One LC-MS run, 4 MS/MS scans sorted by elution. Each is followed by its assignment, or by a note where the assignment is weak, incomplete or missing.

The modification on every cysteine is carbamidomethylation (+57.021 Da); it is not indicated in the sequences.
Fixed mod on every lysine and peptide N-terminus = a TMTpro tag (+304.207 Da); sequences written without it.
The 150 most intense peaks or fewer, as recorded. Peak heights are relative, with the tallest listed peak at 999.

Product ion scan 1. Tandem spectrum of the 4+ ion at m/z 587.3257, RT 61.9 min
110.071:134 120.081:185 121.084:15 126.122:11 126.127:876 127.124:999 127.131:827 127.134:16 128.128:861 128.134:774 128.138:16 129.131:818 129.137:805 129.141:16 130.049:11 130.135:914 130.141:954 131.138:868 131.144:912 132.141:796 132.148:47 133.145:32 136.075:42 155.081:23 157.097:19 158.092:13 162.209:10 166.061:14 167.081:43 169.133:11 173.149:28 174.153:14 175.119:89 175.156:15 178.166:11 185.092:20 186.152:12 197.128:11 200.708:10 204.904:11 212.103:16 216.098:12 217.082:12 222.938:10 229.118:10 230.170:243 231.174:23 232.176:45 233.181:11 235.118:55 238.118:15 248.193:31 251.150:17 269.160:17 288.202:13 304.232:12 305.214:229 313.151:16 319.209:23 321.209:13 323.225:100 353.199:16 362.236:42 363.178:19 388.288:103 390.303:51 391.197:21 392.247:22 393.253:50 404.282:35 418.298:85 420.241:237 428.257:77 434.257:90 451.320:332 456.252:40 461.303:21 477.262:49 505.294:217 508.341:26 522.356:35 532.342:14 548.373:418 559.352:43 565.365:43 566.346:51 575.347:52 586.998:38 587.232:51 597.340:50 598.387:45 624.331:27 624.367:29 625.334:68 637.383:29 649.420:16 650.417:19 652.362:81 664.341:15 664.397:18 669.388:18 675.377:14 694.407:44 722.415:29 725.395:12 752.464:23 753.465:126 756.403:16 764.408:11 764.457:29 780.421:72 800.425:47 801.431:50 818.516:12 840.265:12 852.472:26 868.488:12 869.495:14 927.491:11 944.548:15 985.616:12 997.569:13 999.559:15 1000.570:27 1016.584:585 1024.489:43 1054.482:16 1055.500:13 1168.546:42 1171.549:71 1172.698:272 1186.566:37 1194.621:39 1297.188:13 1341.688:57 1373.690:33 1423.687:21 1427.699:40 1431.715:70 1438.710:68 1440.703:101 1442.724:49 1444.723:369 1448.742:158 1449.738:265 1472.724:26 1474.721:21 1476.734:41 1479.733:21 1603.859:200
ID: EAFQLAQQPHQNQAK - 0.90
Explained intensity: 66% | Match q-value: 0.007
Explained peaks:
110.07: H immonium
120.08: F immonium
121.08: F immonium isotope
126.12: tag reporter
126.13: tag reporter
127.12: tag reporter
127.13: tag reporter
127.13: tag reporter
128.13: tag reporter
128.13: tag reporter
128.14: tag reporter
129.13: tag reporter
129.14: tag reporter
129.14: tag reporter
130.14: tag reporter
130.14: tag reporter
131.14: tag reporter
131.14: tag reporter
132.14: tag reporter
132.15: tag reporter
133.15: tag reporter
305.21: tag ion
434.26: b1
451.32: y1
505.29: b2
522.36: y2
624.37: a3
650.42: y3
652.36: b3
764.46: y4
780.42: b4

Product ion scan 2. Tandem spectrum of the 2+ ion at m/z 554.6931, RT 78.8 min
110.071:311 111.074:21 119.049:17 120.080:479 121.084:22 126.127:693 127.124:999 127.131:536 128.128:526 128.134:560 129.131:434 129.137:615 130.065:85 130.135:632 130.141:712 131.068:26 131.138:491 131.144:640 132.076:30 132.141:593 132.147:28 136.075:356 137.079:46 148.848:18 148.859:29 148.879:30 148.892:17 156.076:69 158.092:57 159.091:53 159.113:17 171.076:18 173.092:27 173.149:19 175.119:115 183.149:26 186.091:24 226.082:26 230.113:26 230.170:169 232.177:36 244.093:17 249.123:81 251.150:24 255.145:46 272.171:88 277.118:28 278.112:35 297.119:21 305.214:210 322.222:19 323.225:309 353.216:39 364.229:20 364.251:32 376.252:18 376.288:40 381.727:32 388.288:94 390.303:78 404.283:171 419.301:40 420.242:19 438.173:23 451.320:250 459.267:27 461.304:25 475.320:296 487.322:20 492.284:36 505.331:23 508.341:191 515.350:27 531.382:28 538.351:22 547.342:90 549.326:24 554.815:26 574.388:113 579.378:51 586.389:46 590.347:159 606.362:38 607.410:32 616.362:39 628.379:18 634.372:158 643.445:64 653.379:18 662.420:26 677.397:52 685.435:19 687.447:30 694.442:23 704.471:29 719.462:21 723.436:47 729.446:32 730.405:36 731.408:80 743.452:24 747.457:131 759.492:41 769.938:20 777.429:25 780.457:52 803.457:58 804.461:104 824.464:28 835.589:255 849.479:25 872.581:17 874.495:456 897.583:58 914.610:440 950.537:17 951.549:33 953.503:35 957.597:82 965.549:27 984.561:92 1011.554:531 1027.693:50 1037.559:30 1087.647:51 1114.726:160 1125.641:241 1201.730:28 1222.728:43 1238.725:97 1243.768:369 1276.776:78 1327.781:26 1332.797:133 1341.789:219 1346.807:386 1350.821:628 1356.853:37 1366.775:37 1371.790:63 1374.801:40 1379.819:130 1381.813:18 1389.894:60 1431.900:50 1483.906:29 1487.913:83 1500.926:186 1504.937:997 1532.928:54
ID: no peptide assigned

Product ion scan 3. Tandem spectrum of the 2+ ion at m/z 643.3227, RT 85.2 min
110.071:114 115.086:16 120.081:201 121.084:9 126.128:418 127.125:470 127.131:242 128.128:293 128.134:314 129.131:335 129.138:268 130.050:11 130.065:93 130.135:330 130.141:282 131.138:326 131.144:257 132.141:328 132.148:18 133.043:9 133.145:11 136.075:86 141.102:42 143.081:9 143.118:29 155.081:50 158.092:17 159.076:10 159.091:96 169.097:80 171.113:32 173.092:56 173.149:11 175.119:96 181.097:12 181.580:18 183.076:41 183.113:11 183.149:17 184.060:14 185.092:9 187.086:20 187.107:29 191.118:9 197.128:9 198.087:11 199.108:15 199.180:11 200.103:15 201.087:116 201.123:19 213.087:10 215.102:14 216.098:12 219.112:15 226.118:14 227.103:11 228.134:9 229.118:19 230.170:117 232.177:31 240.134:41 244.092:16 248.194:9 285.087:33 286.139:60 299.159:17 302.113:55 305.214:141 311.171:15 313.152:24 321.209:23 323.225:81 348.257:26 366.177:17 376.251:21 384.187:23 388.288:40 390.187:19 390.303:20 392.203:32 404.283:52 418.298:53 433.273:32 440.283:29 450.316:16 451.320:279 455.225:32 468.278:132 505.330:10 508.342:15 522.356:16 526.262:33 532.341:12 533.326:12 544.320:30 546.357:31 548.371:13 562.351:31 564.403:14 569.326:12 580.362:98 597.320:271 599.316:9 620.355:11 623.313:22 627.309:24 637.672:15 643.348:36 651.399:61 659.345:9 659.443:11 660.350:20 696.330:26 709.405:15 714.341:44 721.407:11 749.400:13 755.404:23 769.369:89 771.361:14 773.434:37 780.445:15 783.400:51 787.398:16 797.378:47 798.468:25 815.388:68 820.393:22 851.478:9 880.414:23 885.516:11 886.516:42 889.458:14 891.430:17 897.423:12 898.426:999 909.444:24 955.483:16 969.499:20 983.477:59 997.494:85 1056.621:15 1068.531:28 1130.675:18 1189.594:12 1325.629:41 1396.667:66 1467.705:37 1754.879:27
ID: unknown

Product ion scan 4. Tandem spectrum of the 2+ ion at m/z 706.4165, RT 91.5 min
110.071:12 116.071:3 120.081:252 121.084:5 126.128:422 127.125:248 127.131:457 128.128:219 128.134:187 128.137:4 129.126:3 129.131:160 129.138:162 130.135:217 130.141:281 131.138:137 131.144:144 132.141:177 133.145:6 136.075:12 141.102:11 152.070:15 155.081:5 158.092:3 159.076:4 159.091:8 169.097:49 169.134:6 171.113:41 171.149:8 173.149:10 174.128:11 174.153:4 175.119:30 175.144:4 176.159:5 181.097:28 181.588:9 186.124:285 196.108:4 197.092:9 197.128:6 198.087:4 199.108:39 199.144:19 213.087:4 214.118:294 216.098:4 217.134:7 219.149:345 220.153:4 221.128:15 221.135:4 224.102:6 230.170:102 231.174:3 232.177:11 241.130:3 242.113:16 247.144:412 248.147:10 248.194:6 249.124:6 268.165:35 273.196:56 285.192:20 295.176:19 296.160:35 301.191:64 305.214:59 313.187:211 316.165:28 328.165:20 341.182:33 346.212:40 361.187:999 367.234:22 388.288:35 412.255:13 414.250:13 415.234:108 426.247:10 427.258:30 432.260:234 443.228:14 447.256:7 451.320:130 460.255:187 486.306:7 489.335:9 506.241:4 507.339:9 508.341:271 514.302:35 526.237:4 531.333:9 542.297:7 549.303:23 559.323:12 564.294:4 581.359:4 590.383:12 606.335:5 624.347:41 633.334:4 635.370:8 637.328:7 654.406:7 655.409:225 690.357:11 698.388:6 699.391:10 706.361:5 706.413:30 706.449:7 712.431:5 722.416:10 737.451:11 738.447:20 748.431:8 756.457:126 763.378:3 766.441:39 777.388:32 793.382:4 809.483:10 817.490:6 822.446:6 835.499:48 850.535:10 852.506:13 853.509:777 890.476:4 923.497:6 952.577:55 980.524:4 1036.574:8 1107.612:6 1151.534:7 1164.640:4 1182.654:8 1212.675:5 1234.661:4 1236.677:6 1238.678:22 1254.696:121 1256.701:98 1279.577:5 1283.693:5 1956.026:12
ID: none found

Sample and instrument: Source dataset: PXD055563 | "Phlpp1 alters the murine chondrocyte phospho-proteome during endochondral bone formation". The sample was taken from Mus musculus. Sample conditions: material: chondrocytes; extract: total protein (unenriched); fraction: 06. Protease: trypsin. Spectrometer: Orbitrap Fusion Lumos.